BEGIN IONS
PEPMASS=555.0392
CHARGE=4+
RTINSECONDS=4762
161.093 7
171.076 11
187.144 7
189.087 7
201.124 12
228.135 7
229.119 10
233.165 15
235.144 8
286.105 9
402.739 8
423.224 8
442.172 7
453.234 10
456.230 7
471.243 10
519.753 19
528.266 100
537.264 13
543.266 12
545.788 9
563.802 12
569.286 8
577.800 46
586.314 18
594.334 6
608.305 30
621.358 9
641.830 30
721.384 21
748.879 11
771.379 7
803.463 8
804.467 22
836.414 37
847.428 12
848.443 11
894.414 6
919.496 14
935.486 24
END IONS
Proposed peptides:
1. RPAQK[Carbamidomethyl]SSENVQVDLANFEK (prob. 45%)
2. RPAQKSSE[Carbamidomethyl]NVQVDLANFEK (prob. 15%)
3. [Carbamidomethyl]-RPAQKSSENVQVDLANFEK (prob. 5%)
The doubt is over which residue is modified.
Neutral mass: 2216.128 Da
Interpreted peaks for the first candidate:
201.124 → internal DL-28
228.135 → internal VQ
229.119 → internal DL
423.224 → y3
471.243 → b8^2
519.753 → b9-17^2
528.266 → b9^2
537.264 → y4
569.286 → b10-17^2
577.800 → b10^2
608.305 → y5
641.830 → b11^2
721.384 → y6
748.879 → b13^2
836.414 → y7
935.486 → y8

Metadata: The sample material stems from Saccharomyces cerevisiae. Protein cleavage by trypsin. Fragmentation by HCD; spectra measured on Q Exactive.